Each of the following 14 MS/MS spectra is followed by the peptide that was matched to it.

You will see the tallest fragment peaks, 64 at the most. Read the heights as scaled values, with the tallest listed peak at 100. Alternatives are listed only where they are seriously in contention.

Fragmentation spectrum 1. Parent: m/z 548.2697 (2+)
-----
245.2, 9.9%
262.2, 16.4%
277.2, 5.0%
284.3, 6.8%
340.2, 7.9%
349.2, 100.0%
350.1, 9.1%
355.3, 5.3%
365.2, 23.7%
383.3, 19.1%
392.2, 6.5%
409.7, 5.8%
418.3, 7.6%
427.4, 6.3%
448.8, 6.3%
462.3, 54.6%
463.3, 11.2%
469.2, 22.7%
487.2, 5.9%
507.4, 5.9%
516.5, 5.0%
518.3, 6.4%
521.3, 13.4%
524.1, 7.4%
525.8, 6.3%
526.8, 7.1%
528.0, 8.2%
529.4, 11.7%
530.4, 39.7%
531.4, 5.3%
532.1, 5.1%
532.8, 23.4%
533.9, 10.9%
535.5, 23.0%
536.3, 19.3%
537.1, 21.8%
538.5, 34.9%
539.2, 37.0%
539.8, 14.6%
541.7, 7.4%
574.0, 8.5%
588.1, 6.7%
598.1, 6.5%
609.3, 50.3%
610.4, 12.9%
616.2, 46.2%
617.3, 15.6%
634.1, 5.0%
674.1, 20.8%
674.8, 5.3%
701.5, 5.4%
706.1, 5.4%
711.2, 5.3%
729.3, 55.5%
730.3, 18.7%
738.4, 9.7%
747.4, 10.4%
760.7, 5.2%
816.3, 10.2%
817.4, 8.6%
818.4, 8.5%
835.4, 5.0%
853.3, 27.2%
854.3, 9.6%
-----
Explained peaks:
m/z 245.2: y2-NH3
m/z 262.2: y2
m/z 340.2: b3-H2O
m/z 349.2: y3
m/z 350.1: y3 13C
m/z 462.3: y4
m/z 463.3: y4 13C
m/z 469.2: b4-H2O
m/z 487.2: b4
m/z 539.2: p-H2O 2+
m/z 609.3: y5
m/z 610.4: y5 13C
m/z 616.2: b5-H2O
m/z 617.3: b5-H2O 13C
m/z 729.3: b6-H2O
m/z 730.3: b6-H2O 13C
m/z 738.4: y6
m/z 747.4: b6
m/z 816.3: b7-H2O
m/z 835.4: y7-H2O
m/z 853.3: y7
m/z 854.3: y7 13C
Possible sequences:
1) ELDEFLSSR	99%
Molecular formula: C47H74N12O18
Theoretical neutral mass: 1094.5244 Da

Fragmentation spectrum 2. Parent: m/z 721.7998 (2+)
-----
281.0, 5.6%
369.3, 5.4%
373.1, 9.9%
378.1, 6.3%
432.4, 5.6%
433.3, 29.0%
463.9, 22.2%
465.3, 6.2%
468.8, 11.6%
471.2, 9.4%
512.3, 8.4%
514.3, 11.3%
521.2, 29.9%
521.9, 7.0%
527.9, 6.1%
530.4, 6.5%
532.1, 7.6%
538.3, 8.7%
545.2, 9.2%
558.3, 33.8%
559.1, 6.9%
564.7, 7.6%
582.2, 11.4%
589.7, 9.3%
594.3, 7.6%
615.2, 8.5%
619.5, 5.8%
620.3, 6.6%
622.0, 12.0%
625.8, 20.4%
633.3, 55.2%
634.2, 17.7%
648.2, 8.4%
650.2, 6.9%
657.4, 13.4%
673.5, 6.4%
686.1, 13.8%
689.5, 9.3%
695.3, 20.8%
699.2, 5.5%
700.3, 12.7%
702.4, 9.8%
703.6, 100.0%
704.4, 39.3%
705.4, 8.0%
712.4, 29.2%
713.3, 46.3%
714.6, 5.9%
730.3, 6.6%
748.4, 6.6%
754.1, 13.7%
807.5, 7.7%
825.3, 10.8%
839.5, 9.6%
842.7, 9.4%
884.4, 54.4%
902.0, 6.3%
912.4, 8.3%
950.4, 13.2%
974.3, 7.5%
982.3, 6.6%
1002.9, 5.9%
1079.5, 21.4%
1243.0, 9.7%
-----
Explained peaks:
m/z 432.4: y9 2+
m/z 433.3: y5
m/z 465.3: a4
m/z 514.3: y6-H2O
m/z 532.1: y6
m/z 619.5: y7
m/z 622.0: y12 2+
m/z 695.3: b6
m/z 730.3: y8-H2O
m/z 748.4: y8
m/z 950.4: y10
m/z 1079.5: y11
Possible sequences:
1) AEYESDESVGDGGK	99%
Molecular formula: C58H87N15O28
Theoretical neutral mass: 1441.5845 Da

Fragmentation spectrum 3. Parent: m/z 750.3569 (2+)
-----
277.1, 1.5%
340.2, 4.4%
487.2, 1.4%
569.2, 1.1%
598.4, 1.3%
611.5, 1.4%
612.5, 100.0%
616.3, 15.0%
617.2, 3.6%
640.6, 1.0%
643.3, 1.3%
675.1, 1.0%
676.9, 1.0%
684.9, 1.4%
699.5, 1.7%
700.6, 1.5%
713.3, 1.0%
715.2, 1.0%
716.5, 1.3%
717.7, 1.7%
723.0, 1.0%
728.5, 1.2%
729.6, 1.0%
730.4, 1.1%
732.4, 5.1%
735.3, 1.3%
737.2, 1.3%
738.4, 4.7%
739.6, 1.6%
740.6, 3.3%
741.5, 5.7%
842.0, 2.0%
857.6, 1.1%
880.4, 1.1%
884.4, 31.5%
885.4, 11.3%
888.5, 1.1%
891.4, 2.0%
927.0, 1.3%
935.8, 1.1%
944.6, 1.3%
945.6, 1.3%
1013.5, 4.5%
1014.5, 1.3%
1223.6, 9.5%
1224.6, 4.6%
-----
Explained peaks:
m/z 612.5: y11 2+
m/z 616.3: b5
m/z 617.2: b5 13C
m/z 741.5: p-H2O 2+
m/z 884.4: y8
m/z 885.4: y8 13C
m/z 1013.5: y9
m/z 1014.5: y9 13C
m/z 1223.6: y11
m/z 1224.6: y11 13C
Possible sequences:
1) FEPLEPGSGYEFK	99%
Molecular formula: C71H98N14O22
Theoretical neutral mass: 1498.6980 Da

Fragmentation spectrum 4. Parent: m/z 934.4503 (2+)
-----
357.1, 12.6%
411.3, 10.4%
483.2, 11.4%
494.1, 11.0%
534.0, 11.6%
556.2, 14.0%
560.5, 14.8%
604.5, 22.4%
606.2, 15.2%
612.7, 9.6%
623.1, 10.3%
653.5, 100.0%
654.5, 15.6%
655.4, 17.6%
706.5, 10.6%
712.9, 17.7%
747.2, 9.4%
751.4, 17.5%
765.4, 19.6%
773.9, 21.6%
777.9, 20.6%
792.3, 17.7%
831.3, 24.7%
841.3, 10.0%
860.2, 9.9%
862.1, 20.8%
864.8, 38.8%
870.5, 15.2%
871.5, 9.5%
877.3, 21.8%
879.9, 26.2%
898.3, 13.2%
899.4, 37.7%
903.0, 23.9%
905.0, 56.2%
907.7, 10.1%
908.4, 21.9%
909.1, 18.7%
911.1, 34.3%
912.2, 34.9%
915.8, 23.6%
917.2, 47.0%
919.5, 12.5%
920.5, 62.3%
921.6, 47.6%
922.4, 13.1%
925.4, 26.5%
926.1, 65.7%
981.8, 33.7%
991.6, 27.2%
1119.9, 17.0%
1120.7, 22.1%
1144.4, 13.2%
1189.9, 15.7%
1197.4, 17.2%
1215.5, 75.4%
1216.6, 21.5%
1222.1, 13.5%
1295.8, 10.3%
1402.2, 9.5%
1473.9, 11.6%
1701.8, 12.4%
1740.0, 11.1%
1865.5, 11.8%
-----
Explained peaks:
m/z 653.5: y6
m/z 654.5: y6 13C
m/z 706.5: y7-H2O
m/z 712.9: y14 2+
m/z 877.3: b8
m/z 920.5: y9
m/z 925.4: p-H2O 2+
m/z 991.6: y10
m/z 1120.7: y11
m/z 1144.4: b11
m/z 1197.4: b12-H2O
m/z 1215.5: b12
m/z 1216.6: b12 13C
Possible sequences:
1) EGEEDSTEAPVAPPSKPK	99%
Molecular formula: C79H126N20O32
Theoretical neutral mass: 1866.8847 Da

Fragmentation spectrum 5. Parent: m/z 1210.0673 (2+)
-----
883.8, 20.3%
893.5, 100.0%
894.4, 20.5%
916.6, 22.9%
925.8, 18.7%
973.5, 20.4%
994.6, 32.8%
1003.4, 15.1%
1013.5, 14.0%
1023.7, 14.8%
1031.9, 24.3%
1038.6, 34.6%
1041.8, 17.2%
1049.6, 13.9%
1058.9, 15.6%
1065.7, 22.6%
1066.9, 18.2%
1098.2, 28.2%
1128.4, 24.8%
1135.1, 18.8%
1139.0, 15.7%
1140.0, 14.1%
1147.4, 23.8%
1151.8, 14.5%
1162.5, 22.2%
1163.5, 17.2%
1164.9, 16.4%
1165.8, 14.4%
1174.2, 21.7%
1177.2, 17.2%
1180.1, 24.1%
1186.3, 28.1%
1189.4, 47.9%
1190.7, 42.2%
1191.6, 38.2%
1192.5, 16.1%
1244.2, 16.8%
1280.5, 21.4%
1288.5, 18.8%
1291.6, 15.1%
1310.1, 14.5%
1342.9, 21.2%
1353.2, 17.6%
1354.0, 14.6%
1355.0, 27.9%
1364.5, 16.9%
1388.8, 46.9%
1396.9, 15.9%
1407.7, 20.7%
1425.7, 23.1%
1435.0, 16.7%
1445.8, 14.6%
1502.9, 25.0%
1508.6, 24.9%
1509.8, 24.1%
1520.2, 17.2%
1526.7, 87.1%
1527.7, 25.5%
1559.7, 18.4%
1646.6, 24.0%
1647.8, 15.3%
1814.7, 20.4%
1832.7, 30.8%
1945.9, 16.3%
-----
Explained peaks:
m/z 893.5: y8
m/z 894.4: y8 13C
m/z 973.5: y20 2+
m/z 994.6: y9
m/z 1013.5: b12-H2O
m/z 1065.7: y10
m/z 1291.6: y12
m/z 1388.8: y13
m/z 1407.7: b16-H2O
m/z 1425.7: b16
m/z 1445.8: y14
m/z 1502.9: y15
m/z 1526.7: b17
m/z 1527.7: b17 13C
m/z 1559.7: y16
m/z 1832.7: y19
m/z 1945.9: y20
Possible sequences:
1) ADTSVLGESGGGPPEATPGTSQFEK	99%
Molecular formula: C102H159N27O41
Theoretical neutral mass: 2418.1187 Da

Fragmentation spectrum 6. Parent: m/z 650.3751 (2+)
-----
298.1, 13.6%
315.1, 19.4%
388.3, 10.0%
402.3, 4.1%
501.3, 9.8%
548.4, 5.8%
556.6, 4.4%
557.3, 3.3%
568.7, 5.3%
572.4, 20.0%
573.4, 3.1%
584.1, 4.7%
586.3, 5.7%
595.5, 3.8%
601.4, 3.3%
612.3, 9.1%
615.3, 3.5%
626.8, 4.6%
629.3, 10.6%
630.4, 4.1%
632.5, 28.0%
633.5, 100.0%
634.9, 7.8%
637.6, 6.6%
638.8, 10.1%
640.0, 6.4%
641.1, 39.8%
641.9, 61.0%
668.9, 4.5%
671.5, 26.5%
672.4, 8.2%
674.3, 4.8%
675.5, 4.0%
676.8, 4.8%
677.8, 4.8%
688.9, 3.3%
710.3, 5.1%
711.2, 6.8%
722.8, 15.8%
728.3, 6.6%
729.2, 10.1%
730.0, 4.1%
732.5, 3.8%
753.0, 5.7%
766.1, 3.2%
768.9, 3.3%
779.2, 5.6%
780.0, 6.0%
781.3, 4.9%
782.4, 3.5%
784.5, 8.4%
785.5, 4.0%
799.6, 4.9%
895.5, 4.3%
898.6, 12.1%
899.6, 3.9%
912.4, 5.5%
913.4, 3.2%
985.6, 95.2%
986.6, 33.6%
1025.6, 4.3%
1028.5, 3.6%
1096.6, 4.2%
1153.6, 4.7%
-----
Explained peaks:
m/z 298.1: b2-NH3
m/z 315.1: b2
m/z 388.3: y3
m/z 402.3: b3
m/z 501.3: y4
m/z 557.3: y10 2+
m/z 572.4: y5
m/z 573.4: y5 13C
m/z 612.3: b5-NH3
m/z 629.3: b5
m/z 630.4: b5 13C
m/z 641.1: p-H2O 2+
m/z 671.5: y6
m/z 672.4: y6 13C
m/z 710.3: b6-H2O
m/z 711.2: b6-NH3
m/z 728.3: b6
m/z 784.5: y7
m/z 785.5: y7 13C
m/z 895.5: b8-NH3
m/z 898.6: y8
m/z 899.6: y8 13C
m/z 912.4: b8
m/z 913.4: b8 13C
m/z 985.6: y9
m/z 986.6: y9 13C
m/z 1025.6: b9
m/z 1096.6: y10-NH3
m/z 1153.6: b10
Possible sequences:
1) WQSNIVALLQK	99%
Molecular formula: C60H98N16O16
Theoretical neutral mass: 1298.7347 Da

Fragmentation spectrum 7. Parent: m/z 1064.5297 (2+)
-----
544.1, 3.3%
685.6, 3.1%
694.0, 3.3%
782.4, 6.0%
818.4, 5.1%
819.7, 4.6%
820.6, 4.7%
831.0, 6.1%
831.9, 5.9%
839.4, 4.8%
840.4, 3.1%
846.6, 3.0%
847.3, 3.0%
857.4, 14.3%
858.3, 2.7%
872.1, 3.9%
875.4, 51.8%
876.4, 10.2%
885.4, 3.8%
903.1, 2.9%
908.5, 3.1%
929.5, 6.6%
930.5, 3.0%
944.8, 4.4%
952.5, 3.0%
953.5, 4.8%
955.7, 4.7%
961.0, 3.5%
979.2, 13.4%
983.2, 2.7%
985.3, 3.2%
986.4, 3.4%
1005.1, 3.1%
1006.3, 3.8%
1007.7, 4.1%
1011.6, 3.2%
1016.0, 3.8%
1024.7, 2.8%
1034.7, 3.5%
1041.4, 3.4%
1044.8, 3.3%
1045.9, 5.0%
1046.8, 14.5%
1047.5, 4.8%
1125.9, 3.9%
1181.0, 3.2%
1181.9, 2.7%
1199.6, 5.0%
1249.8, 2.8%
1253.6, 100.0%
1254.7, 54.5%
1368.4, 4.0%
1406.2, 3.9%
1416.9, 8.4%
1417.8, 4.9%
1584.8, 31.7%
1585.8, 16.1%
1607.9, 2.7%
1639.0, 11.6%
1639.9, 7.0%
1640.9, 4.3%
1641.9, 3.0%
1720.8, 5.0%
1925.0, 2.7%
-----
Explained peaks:
m/z 544.1: b7
m/z 782.4: y7
m/z 847.3: a10
m/z 857.4: b10-H2O
m/z 875.4: b10
m/z 876.4: b10 13C
m/z 929.5: y8
m/z 930.5: y8 13C
m/z 979.2: y20 2+
m/z 1199.6: b14
m/z 1253.6: y12
m/z 1254.7: y12 13C
m/z 1416.9: y13
m/z 1417.8: y13 13C
m/z 1584.8: y15
m/z 1585.8: y15 13C
m/z 1607.9: b17
m/z 1720.8: b18
m/z 1925.0: b20
Possible sequences:
1) GLGGSGDPAYPGGIFNFLGFGK	90%
Molecular formula: C100H142N24O28
Theoretical neutral mass: 2127.0425 Da

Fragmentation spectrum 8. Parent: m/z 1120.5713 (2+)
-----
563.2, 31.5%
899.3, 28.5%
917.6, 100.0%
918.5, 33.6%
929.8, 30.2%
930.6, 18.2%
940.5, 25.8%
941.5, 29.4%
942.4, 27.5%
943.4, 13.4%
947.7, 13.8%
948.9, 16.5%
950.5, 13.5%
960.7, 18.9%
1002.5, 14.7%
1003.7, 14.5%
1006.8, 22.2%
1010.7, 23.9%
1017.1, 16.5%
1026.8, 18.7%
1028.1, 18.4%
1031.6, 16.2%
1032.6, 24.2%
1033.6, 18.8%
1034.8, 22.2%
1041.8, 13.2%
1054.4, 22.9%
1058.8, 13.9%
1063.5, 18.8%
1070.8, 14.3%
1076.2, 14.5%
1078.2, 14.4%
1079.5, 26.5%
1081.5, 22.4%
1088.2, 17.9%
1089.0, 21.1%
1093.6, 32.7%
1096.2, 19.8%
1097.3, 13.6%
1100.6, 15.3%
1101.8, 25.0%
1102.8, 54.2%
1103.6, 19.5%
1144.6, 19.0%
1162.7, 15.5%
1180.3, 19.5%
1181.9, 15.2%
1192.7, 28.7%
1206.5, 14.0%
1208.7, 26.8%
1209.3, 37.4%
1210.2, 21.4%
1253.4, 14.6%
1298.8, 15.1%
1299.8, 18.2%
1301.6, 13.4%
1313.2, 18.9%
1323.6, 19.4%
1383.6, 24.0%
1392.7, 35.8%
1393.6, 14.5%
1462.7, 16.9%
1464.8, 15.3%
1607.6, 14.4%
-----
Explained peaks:
m/z 563.2: y5
m/z 917.6: y8
m/z 918.5: y8 13C
m/z 1032.6: y9
m/z 1033.6: y9 13C
m/z 1081.5: a10
m/z 1208.7: b11
m/z 1323.6: b12
m/z 1392.7: y12
m/z 1393.6: y12 13C
Possible sequences:
1) SNLAFSEVFNVDPEKPPPPR	90%
Molecular formula: C102H154N26O31
Theoretical neutral mass: 2239.1273 Da

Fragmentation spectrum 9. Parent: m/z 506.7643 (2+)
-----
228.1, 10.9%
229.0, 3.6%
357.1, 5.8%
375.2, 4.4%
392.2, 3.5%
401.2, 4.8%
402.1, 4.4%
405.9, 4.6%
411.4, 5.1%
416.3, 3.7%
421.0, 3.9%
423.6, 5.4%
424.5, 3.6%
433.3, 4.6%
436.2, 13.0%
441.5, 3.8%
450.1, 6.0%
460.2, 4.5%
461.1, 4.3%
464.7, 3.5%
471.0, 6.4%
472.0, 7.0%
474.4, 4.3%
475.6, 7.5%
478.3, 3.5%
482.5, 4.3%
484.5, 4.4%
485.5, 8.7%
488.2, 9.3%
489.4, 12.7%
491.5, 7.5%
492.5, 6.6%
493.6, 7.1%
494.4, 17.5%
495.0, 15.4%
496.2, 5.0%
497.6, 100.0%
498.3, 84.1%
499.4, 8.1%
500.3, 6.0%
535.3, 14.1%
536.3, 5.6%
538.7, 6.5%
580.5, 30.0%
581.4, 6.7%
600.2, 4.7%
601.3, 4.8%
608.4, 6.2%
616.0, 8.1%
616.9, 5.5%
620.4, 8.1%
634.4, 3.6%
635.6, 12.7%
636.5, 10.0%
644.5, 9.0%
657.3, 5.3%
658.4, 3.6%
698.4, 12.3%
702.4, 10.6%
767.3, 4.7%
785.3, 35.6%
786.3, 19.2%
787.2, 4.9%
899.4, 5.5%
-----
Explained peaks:
m/z 228.1: b2
m/z 436.2: y3
m/z 460.2: b4-H2O
m/z 478.3: b4
m/z 497.6: p-H2O 2+
m/z 535.3: y4
m/z 536.3: y4 13C
m/z 698.4: y5
m/z 767.3: y6-H2O
m/z 785.3: y6
m/z 786.3: y6 13C
m/z 899.4: y7
Possible sequences:
1) INSYVNFR	99%
Molecular formula: C46H69N13O13
Theoretical neutral mass: 1011.5138 Da

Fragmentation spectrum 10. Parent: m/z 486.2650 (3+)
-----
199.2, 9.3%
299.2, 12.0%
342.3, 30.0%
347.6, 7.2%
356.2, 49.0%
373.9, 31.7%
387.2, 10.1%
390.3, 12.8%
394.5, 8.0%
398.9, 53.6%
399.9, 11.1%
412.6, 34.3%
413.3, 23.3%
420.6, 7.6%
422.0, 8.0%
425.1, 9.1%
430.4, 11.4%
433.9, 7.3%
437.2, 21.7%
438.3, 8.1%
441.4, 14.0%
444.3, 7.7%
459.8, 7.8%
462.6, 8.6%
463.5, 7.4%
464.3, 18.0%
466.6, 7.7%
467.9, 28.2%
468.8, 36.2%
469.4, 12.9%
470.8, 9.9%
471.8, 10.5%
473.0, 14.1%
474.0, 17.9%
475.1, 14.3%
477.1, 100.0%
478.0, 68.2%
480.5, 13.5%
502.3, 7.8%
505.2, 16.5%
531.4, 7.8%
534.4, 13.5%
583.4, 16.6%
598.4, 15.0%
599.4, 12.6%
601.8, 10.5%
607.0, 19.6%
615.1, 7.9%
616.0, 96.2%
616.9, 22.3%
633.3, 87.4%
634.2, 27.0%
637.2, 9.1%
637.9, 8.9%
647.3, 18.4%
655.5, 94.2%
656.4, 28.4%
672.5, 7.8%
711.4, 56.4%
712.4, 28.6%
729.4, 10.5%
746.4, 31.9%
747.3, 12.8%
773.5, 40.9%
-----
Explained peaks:
m/z 356.2: b6 2+
m/z 373.9: y6 2+
m/z 390.3: y3
m/z 412.6: b7 2+
m/z 430.4: y7 2+
m/z 477.1: b8 2+
m/z 480.5: p-H2O 3+
m/z 505.2: y4
m/z 598.4: b5
m/z 607.0: y10 2+
m/z 633.3: y5
m/z 634.2: y5 13C
m/z 655.5: y11 2+
m/z 711.4: b6
m/z 712.4: b6 13C
m/z 746.4: y6
m/z 747.3: y6 13C
Possible sequences:
1) FPKPQIIQDNEK	99%
Molecular formula: C66H105N17O20
Theoretical neutral mass: 1455.7722 Da

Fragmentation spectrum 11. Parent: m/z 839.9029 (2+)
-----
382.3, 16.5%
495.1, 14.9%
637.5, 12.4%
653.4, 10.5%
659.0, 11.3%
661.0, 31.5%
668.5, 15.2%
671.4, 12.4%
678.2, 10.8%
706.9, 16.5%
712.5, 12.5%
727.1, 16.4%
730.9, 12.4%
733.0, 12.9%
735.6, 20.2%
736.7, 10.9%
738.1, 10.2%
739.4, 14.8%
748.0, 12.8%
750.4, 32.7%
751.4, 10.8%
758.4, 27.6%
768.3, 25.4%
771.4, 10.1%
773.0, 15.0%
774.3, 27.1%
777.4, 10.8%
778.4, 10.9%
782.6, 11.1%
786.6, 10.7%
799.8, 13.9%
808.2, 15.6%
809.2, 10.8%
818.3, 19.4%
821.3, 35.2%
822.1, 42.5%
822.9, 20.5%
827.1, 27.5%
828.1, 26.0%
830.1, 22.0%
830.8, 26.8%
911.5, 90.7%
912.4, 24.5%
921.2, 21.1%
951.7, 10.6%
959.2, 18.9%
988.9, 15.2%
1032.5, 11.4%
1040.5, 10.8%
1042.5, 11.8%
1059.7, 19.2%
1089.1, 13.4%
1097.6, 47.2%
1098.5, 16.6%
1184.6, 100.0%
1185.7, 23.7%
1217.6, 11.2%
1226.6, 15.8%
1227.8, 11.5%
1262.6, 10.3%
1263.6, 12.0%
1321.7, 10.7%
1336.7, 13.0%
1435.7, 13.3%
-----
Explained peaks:
m/z 750.4: b7-H2O
m/z 751.4: b7-H2O 13C
m/z 768.3: b7
m/z 830.8: p-H2O 2+
m/z 911.5: y8
m/z 912.4: y8 13C
m/z 1040.5: y9
m/z 1097.6: y10
m/z 1098.5: y10 13C
m/z 1226.6: y11
m/z 1227.8: y11 13C
m/z 1321.7: b12
m/z 1435.7: b13
Possible sequences:
1) FTGFEGEPDEVLNPK	90%
Molecular formula: C76H111N17O26
Theoretical neutral mass: 1677.7886 Da

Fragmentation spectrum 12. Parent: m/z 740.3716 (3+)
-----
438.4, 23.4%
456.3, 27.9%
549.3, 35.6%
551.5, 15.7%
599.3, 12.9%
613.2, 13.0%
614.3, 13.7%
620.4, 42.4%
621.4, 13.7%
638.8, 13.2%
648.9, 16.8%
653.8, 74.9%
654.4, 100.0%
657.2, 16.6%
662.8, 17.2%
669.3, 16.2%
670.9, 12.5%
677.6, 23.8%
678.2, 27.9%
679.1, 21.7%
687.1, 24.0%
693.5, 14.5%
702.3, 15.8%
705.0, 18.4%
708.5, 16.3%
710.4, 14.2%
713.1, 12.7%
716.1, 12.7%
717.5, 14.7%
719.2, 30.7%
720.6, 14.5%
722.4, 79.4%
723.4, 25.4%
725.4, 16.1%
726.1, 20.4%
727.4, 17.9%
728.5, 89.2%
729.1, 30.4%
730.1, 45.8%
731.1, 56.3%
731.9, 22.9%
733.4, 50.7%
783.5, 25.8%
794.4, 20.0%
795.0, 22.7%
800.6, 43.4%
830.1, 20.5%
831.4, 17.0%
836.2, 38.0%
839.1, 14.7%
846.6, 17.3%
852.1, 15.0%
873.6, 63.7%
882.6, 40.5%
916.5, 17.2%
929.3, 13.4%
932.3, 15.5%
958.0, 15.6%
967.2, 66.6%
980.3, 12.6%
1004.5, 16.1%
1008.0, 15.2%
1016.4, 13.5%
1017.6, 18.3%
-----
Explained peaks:
m/z 456.3: b5
m/z 549.3: y5
m/z 614.3: b7
m/z 620.4: y6
m/z 621.4: y6 13C
m/z 733.4: y7
m/z 800.6: b17 2+
m/z 836.2: b18 2+
m/z 839.1: y17 2+
m/z 846.6: y8
m/z 882.6: y18 2+
m/z 929.3: b20 2+
m/z 1004.5: y10
Possible sequences:
1) AVATISAGNDDSIGTLIADATDK	90%
Molecular formula: C92H155N25O38
Theoretical neutral mass: 2218.0965 Da

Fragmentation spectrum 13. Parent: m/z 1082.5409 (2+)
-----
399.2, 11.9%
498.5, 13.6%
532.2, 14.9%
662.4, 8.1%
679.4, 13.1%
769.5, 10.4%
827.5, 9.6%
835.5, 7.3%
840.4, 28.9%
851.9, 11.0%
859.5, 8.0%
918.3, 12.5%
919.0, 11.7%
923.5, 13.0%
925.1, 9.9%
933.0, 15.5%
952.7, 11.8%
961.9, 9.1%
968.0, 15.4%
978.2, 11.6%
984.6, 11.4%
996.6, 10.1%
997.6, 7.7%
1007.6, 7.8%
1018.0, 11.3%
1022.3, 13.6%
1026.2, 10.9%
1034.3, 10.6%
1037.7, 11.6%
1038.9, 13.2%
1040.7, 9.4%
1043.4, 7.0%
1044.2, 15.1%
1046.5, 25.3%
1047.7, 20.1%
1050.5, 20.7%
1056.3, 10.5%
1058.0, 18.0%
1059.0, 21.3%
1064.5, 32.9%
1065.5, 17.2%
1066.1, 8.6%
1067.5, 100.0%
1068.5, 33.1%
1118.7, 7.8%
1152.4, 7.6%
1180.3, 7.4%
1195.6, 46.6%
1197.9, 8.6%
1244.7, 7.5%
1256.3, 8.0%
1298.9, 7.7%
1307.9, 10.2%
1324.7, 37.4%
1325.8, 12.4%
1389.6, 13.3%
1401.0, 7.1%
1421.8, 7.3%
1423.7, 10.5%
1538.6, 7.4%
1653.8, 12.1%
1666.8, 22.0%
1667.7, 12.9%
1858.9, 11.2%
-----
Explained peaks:
m/z 399.2: b4
m/z 498.5: b5
m/z 532.2: y4
m/z 679.4: y5
m/z 769.5: y12 2+
m/z 840.4: b8
m/z 1026.2: y17 2+
m/z 1050.5: y8-NH3
m/z 1067.5: y8
m/z 1068.5: y8 13C
m/z 1195.6: y9
m/z 1324.7: y10
m/z 1325.8: y10 13C
m/z 1423.7: y11
m/z 1666.8: y13
m/z 1667.7: y13 13C
m/z 1858.9: b16
Possible sequences:
1) (ac)-ATALVENVEKPQYFPEMR	99%
Molecular formula: C97H150N24O30S
Theoretical neutral mass: 2163.0670 Da

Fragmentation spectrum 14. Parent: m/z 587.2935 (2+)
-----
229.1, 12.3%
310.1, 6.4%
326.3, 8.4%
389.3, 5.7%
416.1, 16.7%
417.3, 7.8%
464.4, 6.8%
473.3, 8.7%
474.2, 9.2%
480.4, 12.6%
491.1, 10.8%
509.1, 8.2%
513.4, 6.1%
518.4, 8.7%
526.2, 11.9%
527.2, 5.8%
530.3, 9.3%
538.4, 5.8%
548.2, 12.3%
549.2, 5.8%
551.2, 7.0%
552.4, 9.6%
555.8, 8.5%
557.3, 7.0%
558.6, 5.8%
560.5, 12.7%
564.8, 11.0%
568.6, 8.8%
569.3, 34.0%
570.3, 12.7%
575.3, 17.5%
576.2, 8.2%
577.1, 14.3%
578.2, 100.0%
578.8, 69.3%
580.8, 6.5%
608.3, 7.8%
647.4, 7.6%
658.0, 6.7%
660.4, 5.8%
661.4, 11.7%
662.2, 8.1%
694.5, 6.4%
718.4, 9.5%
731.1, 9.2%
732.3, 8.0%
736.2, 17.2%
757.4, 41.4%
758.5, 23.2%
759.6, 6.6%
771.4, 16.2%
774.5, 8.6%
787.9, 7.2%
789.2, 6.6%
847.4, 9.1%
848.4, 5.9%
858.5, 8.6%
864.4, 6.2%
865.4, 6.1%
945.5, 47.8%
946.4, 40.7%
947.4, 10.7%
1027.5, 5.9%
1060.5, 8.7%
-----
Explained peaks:
m/z 229.1: b2
m/z 310.1: y2
m/z 473.3: y8 2+
m/z 480.4: y4
m/z 548.2: b5-H2O
m/z 549.2: b5-H2O 13C
m/z 578.2: p-H2O 2+
m/z 608.3: y5
m/z 694.5: b6
m/z 771.4: y6
m/z 847.4: b8-NH3
m/z 848.4: b8-NH3 13C
m/z 858.5: y7
m/z 864.4: b8
m/z 945.5: y8
m/z 1027.5: b9
m/z 1060.5: y9
Possible sequences:
1) IDSSYQGIYK	99%
Molecular formula: C53H80N12O18
Theoretical neutral mass: 1172.5714 Da

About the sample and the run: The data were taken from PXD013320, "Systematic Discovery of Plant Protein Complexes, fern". The sample is from Ceratopteris richardii. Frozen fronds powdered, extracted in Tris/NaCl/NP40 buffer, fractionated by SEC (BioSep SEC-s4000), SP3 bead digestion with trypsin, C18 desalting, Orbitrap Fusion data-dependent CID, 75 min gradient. The proteins underwent trypsin digestion. Measurements were performed with Orbitrap Fusion as the instrument. Fragment masses are of low resolution, good to about 0.5 m/z.